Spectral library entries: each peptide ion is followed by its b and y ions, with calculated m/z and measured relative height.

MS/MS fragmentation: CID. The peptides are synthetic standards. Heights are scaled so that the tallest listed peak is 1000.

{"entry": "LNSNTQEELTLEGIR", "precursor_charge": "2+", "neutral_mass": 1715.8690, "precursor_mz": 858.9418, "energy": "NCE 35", "peak_list": [[288.203, 18, "y2"], [315.166, 36, "b3"], [345.224, 411, "y3"], [429.209, 54, "b4"], [474.267, 536, "y4"], [530.257, 54, "b5"], [587.351, 589, "y5"], [644.841, 36, "y11^2"], [658.315, 71, "b6"], [688.399, 1000, "y6"], [745.378, 232, "y13^2"], [787.358, 71, "b7"], [801.483, 500, "y7"], [802.400, 268, "y14^2"], [916.401, 71, "b8"], [930.525, 643, "y8"], [1029.485, 161, "b9"], [1059.568, 696, "y9"], [1130.532, 107, "b10"], [1187.627, 447, "y10"], [1243.616, 125, "b11"], [1288.674, 268, "y11"], [1372.659, 143, "b12"], [1402.717, 143, "y12"], [1429.681, 36, "b13"], [1489.749, 214, "y13"], [1542.765, 107, "b14"]]}

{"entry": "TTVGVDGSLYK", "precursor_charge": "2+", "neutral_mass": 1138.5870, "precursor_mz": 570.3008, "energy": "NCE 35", "peak_list": [[203.103, 200, "b2"], [284.160, 330, "y5^2"], [302.171, 50, "b3"], [310.176, 80, "y2"], [341.674, 50, "y6^2"], [359.193, 70, "b4"], [423.260, 70, "y3"], [458.261, 150, "b5"], [469.253, 590, "y9^2"], [510.292, 40, "y4"], [519.777, 20, "y10^2"], [630.309, 10, "b7"], [682.341, 710, "y6"], [717.341, 10, "b8"], [781.409, 200, "y7"], [830.425, 30, "b9"], [838.430, 1000, "y8"], [937.499, 960, "y9"], [993.489, 60, "b10"]]}

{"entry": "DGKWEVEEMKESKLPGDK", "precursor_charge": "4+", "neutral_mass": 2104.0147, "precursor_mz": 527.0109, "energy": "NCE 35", "peak_list": [[173.056, 10, "b2"], [208.611, 170, "y4^2"], [244.119, 50, "b4^2"], [262.140, 40, "y2"], [265.153, 130, "y5^2"], [301.151, 50, "b3"], [308.640, 30, "b5^2"], [319.161, 60, "y3"], [329.200, 40, "y6^2"], [358.174, 50, "b6^2"], [372.716, 770, "y7^2"], [378.206, 130, "y10^3"], [416.214, 1000, "y4"], [421.220, 90, "y11^3"], [422.695, 60, "b7^2"], [437.237, 20, "y8^2"], [454.540, 10, "b11^3"], [464.234, 100, "y12^3"], [483.550, 60, "b12^3"], [487.230, 90, "b4"], [497.257, 230, "y13^3"], [501.285, 120, "y9^2"], [529.298, 20, "y5"], [540.271, 40, "y14^3"], [552.737, 100, "b9^2"], [563.943, 420, "b14^3"], [566.805, 200, "y10^2"], [596.294, 40, "b15^3"], [602.298, 570, "y15^3"], [615.301, 80, "b16^3"], [616.273, 350, "b5"], [616.784, 170, "b10^2"], [631.326, 290, "y11^2"], [644.996, 70, "y16^3"], [653.644, 320, "b17^3"], [657.393, 80, "y6"], [664.003, 110, "y17^3"], [681.306, 570, "b11^2"], [695.848, 610, "y12^2"], [715.341, 210, "b6"], [724.822, 50, "b12^2"], [744.425, 20, "y7"], [745.382, 180, "y13^2"], [788.869, 550, "b13^2"], [809.903, 20, "y14^2"], [844.384, 80, "b7"], [845.411, 220, "b14^2"], [873.468, 20, "y8"], [902.943, 20, "y15^2"], [973.426, 70, "b8"], [1104.467, 20, "b9"]]}

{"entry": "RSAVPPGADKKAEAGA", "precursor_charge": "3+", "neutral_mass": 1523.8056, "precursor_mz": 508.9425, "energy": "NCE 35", "peak_list": [[147.076, 20, "y2"], [218.114, 30, "y3"], [256.153, 80, "b5^2"], [304.679, 40, "b6^2"], [315.178, 30, "b3"], [333.190, 40, "b7^2"], [337.695, 140, "y7^2"], [347.156, 20, "y4"], [368.709, 10, "b8^2"], [395.209, 60, "y8^2"], [414.246, 1000, "b4"], [418.193, 40, "y5"], [426.222, 70, "b9^2"], [430.727, 410, "y9^2"], [459.238, 80, "y10^2"], [546.288, 70, "y6"], [554.317, 60, "b11^2"], [556.291, 460, "y12^2"], [589.836, 130, "b12^2"], [641.344, 40, "y14^2"], [654.357, 170, "b13^2"], [665.373, 160, "b7"], [674.383, 80, "y7"], [684.859, 40, "y15^2"], [689.875, 180, "b14^2"], [718.386, 50, "b15^2"], [789.410, 70, "y8"], [851.437, 90, "b9"], [917.469, 90, "y10"], [1014.521, 110, "y11"]]}

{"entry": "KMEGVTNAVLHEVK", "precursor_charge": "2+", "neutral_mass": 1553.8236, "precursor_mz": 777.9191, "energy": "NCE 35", "peak_list": [[246.181, 81, "y2"], [260.143, 47, "b2"], [375.224, 70, "y3"], [380.687, 23, "b7^2"], [389.185, 116, "b3"], [398.240, 23, "y7^2"], [416.205, 23, "b8^2"], [446.207, 35, "b4"], [465.739, 23, "b9^2"], [512.283, 221, "y4"], [522.281, 35, "b10^2"], [545.275, 198, "b5"], [555.319, 23, "y10^2"], [583.830, 47, "y11^2"], [590.811, 186, "b11^2"], [625.367, 256, "y5"], [646.323, 163, "b6"], [648.351, 244, "y12^2"], [655.332, 930, "b12^2"], [704.866, 1000, "b13^2"], [713.872, 826, "y13^2"], [724.435, 198, "y6"], [760.366, 628, "b7"], [795.472, 93, "y7"], [831.403, 70, "b8"], [909.515, 163, "y8"], [930.471, 186, "b9"], [1010.563, 582, "y9"], [1043.555, 326, "b10"], [1109.631, 93, "y10"], [1166.653, 395, "y11"], [1180.614, 198, "b11"], [1295.695, 221, "y12"], [1309.657, 279, "b12"], [1408.725, 70, "b13"], [1426.736, 105, "y13"]]}

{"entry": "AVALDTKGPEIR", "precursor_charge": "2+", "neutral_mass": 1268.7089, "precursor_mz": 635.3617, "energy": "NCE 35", "peak_list": [[242.150, 120, "b3"], [288.203, 350, "y2"], [350.211, 10, "y6^2"], [355.234, 50, "b4"], [400.735, 170, "y7^2"], [417.246, 20, "y3"], [458.248, 110, "y8^2"], [470.261, 80, "b5"], [514.298, 330, "y4"], [548.306, 20, "b11^2"], [550.309, 480, "y10^2"], [571.309, 1000, "b6"], [599.843, 70, "y11^2"], [699.404, 310, "b7"], [756.425, 90, "b8"], [800.462, 530, "y7"], [853.478, 30, "b9"], [915.489, 420, "y8"], [982.520, 240, "b10"], [1028.573, 110, "y9"], [1095.604, 60, "b11"], [1099.611, 120, "y10"]]}

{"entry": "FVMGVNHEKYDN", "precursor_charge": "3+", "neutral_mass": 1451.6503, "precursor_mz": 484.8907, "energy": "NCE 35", "peak_list": [[247.144, 140, "b2"], [248.088, 20, "y2"], [403.177, 10, "y6^2"], [457.713, 20, "b8^2"], [460.199, 10, "y7^2"], [538.244, 190, "y9^2"], [603.292, 1000, "b10^2"], [653.298, 90, "y11^2"], [660.806, 30, "b11^2"]]}

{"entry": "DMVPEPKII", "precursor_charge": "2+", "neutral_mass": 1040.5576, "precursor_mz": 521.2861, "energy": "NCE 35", "peak_list": [[245.186, 30, "y2"], [247.075, 260, "b2"], [346.143, 390, "b3"], [348.718, 60, "y6^2"], [373.281, 10, "y3"], [398.252, 60, "y7^2"], [399.197, 20, "b7^2"], [443.196, 20, "b4"], [455.739, 160, "b8^2"], [463.773, 200, "y8^2"], [470.334, 80, "y4"], [572.238, 50, "b5"], [599.376, 20, "y5"], [669.291, 20, "b6"], [696.429, 1000, "y6"], [795.497, 50, "y7"], [797.386, 40, "b7"], [910.470, 90, "b8"]]}

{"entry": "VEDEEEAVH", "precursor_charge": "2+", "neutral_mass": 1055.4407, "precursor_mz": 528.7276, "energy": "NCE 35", "peak_list": [[156.077, 90, "y1"], [228.116, 30, "y4^2"], [229.118, 260, "b2"], [255.145, 20, "y2"], [326.182, 50, "y3"], [344.145, 70, "b3"], [357.159, 10, "y6^2"], [414.672, 60, "y7^2"], [455.225, 120, "y4"], [473.188, 80, "b4"], [479.193, 70, "y8^2"], [584.267, 160, "y5"], [602.230, 60, "b5"], [713.310, 100, "y6"], [731.273, 30, "b6"], [802.310, 30, "b7"], [828.337, 1000, "y7"], [901.379, 120, "b8"], [957.380, 100, "y8"]]}

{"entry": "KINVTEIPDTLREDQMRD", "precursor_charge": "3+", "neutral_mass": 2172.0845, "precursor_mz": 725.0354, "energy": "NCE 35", "peak_list": [[242.186, 10, "b2"], [455.298, 20, "b4"], [531.753, 30, "y8^2"], [549.245, 140, "y4"], [556.345, 20, "b5"], [582.277, 310, "y9^2"], [639.791, 10, "y10^2"], [664.272, 20, "y5"], [685.388, 40, "b6"], [688.317, 120, "y11^2"], [690.896, 10, "b12^2"], [744.859, 180, "y12^2"], [755.417, 10, "b13^2"], [793.315, 20, "y6"], [798.472, 50, "b7"], [809.380, 160, "y13^2"], [812.931, 130, "b14^2"], [859.904, 680, "y14^2"], [909.439, 260, "y15^2"], [949.416, 20, "y7"], [966.460, 1000, "y16^2"], [1010.552, 80, "b9"], [1023.002, 560, "y17^2"], [1163.547, 20, "y9"]]}

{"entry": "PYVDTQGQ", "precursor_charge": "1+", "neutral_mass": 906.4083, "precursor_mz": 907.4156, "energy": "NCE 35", "peak_list": [[261.123, 30, "b2"], [332.156, 50, "y3"], [360.192, 90, "b3"], [433.204, 150, "y4"], [475.219, 590, "b4"], [548.231, 200, "y5"], [576.266, 230, "b5"], [647.299, 210, "y6"], [704.325, 1000, "b6"], [761.346, 410, "b7"], [810.363, 50, "y7"]]}

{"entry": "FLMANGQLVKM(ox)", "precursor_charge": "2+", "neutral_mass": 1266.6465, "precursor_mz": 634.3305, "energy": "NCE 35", "peak_list": [[261.160, 280, "b2"], [294.148, 1000, "y2"], [317.683, 20, "y5^2"], [346.194, 20, "y6^2"], [392.200, 190, "b3"], [393.217, 310, "y3"], [403.215, 40, "y7^2"], [438.734, 30, "y8^2"], [463.237, 90, "b4"], [504.254, 590, "y9^2"], [506.301, 330, "y4"], [551.807, 300, "b10^2"], [560.796, 320, "y10^2"], [577.280, 180, "b5"], [691.381, 310, "y6"], [762.360, 110, "b7"], [805.424, 370, "y7"], [875.444, 190, "b8"], [876.461, 630, "y8"], [974.513, 780, "b9"], [1007.501, 610, "y9"], [1102.608, 410, "b10"], [1120.585, 10, "y10"]]}

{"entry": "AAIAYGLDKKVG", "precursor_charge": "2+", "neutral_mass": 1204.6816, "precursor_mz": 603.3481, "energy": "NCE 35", "peak_list": [[175.108, 40, "y2"], [256.166, 200, "b3"], [303.203, 110, "y3"], [327.203, 170, "b4"], [358.719, 30, "y7^2"], [431.298, 380, "y4"], [440.250, 110, "y8^2"], [452.250, 50, "b9^2"], [475.769, 360, "y9^2"], [490.266, 160, "b5"], [516.298, 120, "b10^2"], [532.311, 440, "y10^2"], [546.325, 140, "y5"], [547.287, 140, "b6"], [565.832, 1000, "b11^2"], [567.830, 170, "y11^2"], [659.409, 110, "y6"], [660.372, 140, "b7"], [716.430, 470, "y7"], [775.398, 220, "b8"], [879.493, 460, "y8"], [903.493, 160, "b9"], [950.531, 250, "y9"], [1031.588, 290, "b10"], [1063.615, 30, "y10"]]}